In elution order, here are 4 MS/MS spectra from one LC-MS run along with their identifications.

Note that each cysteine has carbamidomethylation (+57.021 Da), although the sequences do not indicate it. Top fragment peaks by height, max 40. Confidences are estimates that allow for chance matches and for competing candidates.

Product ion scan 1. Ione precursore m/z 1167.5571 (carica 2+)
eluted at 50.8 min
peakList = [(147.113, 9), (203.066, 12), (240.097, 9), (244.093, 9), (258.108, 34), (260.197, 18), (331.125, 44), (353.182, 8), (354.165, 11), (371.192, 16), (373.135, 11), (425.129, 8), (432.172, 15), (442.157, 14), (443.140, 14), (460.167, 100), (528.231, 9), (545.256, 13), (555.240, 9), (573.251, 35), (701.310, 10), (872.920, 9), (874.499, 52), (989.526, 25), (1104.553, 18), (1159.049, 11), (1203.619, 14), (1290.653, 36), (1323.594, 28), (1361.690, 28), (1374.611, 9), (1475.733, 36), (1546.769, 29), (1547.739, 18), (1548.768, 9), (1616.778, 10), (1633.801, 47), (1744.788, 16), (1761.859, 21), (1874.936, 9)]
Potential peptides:
* SDQELQSANASVDDSRLEELK (almost certain)
Chemical formula: C94H156N28O41
Explained intensity: 87%
Source protein: Ubiquitin-like modifier-activating enzyme 1 (UBA1, P22314)
Residues: 810-830
Neutral mass: 2333.100 Da
Matched peaks: y1+ = 147.11; b2+ = 203.07; int(QE-H2O) = 240.10; int(DQ) = 244.09; int(QE) = 258.11; y2+ = 260.20; b3+ = 331.13; int(QEL-H2O) = 353.18; int(QEL) = 371.19; int(DQE) = 373.14; a4+ = 432.17; b4-H2O+ = 442.16; b4-NH3+ = 443.14; b4+ = 460.17; a5+ = 545.26; b5-H2O+ = 555.24; b5+ = 573.25; b6+ = 701.31; y16-NH3++ = 872.92; y7+ = 874.50; y8+ = 989.53; y9+ = 1104.55; prec-NH3++ = 1159.05; y10+ = 1203.62; y11+ = 1290.65; y12+ = 1361.69; y13+ = 1475.73; y14+ = 1546.77; y15-NH3+ = 1616.78; y15+ = 1633.80; y16+ = 1761.86; y17+ = 1874.94

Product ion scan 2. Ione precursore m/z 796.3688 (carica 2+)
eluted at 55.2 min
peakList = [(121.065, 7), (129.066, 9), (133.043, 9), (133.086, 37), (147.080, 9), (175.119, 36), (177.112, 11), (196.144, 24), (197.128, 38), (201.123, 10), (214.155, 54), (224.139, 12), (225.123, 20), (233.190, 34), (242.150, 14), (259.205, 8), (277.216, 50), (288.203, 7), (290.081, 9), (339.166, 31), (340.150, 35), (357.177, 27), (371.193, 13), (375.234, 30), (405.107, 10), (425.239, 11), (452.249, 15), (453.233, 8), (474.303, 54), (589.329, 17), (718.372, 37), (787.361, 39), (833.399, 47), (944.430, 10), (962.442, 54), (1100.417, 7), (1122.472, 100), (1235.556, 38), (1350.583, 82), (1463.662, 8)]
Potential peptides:
* QLDLCEDEDVSIR (almost certain)
Chemical formula: C64H106N18O27S
Explained intensity: 77%
Source protein: Apoptosis inhibitor 5 (API5, Q9BZZ5)
Residues: 67-79
Neutral mass: 1590.723 Da
Matched peaks: immonium C(cam) = 133.04; y1+ = 175.12; int(SI) = 201.12; a2+ = 214.16; b2-H2O+ = 224.14; b2-NH3+ = 225.12; b2+ = 242.15; y2+ = 288.20; int(CE) = 290.08; b3-H2O+ = 339.17; b3-NH3+ = 340.15; b3+ = 357.18; y3+ = 375.23; int(CED) = 405.11; b4-H2O+ = 452.25; b4-NH3+ = 453.23; y4+ = 474.30; y5+ = 589.33; y6+ = 718.37; prec-H2O++ = 787.36; y7+ = 833.40; y8-H2O+ = 944.43; y8+ = 962.44; b9-H2O+ = 1100.42; y9+ = 1122.47; y10+ = 1235.56; y11+ = 1350.58; y12+ = 1463.66

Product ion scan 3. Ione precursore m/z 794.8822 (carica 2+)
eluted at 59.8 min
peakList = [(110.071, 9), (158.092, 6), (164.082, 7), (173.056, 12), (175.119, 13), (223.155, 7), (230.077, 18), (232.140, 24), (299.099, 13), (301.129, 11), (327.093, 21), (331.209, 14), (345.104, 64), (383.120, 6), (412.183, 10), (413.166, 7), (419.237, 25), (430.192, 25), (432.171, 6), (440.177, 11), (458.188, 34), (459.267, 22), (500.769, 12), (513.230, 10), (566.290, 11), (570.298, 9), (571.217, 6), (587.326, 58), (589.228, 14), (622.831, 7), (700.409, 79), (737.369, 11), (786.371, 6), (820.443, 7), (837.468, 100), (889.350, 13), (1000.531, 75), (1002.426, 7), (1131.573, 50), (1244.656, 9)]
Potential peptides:
* N[Deamidated]GGDLMYHIQQVGR (almost certain)
Chemical formula: C67H105N21O22S
Explained intensity: 93%
Source protein: Protein kinase C beta type (PRKCB, P05771)
Residues: 424-437
Neutral mass: 1587.750 Da
Matched peaks: immonium H = 110.07; y1-NH3+ = 158.09; b2+ = 173.06; y1+ = 175.12; b3+ = 230.08; y2+ = 232.14; int(YH) = 301.13; b4-H2O+ = 327.09; y3+ = 331.21; b4+ = 345.10; y7++ = 419.24; a5+ = 430.19; int(MYH) = 432.17; b5-H2O+ = 440.18; b5+ = 458.19; y4+ = 459.27; y8++ = 500.77; y9++ = 566.29; y5-NH3+ = 570.30; b6-H2O+ = 571.22; y5+ = 587.33; b6+ = 589.23; y10++ = 622.83; y6+ = 700.41; y13++ = 737.37; prec-NH3++ = 786.37; y7-NH3+ = 820.44; y7+ = 837.47; b8+ = 889.35; y8+ = 1000.53; b9+ = 1002.43; y9+ = 1131.57; y10+ = 1244.66

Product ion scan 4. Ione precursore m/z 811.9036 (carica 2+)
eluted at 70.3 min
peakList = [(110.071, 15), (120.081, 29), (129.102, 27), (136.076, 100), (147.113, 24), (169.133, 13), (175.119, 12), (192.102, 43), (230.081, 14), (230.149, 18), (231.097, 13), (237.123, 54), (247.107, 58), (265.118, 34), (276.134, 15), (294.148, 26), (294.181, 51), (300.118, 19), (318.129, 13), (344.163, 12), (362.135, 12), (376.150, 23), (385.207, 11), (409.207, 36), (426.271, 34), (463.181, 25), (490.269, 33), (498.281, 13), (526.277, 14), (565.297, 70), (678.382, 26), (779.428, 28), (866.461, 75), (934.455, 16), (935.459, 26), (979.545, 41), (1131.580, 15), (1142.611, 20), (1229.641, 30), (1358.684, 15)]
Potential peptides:
* YTESYISTIGVDFK (almost certain)
Chemical formula: C75H111N15O25
Explained intensity: 74%
Neutral mass: 1621.793 Da
Matched peaks: immonium F = 120.08; y1-H2O+ = 129.10; immonium Y = 136.08; y1+ = 147.11; int(TE) = 231.10; a2+ = 237.12; b2-H2O+ = 247.11; b2+ = 265.12; y2+ = 294.18; int(TES-H2O) = 300.12; int(TES) = 318.13; b3-H2O+ = 376.15; int(IGVD) = 385.21; y3+ = 409.21; b4-H2O+ = 463.18; y4-H2O+ = 490.27; y5+ = 565.30; y6+ = 678.38; y7+ = 779.43; y8+ = 866.46; y9+ = 979.55; y10+ = 1142.61; y11+ = 1229.64; y12+ = 1358.68

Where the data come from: Sample organism: Homo sapiens. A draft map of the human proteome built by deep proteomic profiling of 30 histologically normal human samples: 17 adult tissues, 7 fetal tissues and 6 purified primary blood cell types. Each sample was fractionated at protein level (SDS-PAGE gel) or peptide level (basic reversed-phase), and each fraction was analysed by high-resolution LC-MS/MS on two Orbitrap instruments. Experimental condition: clinical group: histologically normal; time: adult; material: B cells; extract: basic reversed-phase peptide fractionation; method: basic reversed-phase fractionation, LTQ Orbitrap Elite; fraction: 16. Precursors were fragmented using HCD.